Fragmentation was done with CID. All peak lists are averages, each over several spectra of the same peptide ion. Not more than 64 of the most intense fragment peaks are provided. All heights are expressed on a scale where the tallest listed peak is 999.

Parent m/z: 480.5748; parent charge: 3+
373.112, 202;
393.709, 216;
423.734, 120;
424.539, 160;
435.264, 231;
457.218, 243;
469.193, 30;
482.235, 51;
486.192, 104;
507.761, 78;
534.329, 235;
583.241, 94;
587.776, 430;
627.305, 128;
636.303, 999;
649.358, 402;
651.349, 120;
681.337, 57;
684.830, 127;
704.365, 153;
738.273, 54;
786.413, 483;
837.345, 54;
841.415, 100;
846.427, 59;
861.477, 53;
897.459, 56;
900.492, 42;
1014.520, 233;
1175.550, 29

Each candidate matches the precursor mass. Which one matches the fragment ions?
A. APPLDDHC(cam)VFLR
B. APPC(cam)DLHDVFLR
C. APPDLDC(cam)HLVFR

Answer: B
b and y ions matched in the spectrum: 5 for A, 10 for B and 4 for C.

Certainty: high
Fragment ions:
373.112	int(PC(cam)D)
393.709	y6^2+
424.539	y10^3+
435.264	y3
486.192	int(PC(cam)DL)
507.761	y8^2+
534.329	y4
583.241	int(PPC(cam)DL)
587.776	y9^2+
636.303	y10^2+
649.358	y5
684.830	y11^2+
738.273	int(PC(cam)DLHD)
786.413	y6
1014.520	y8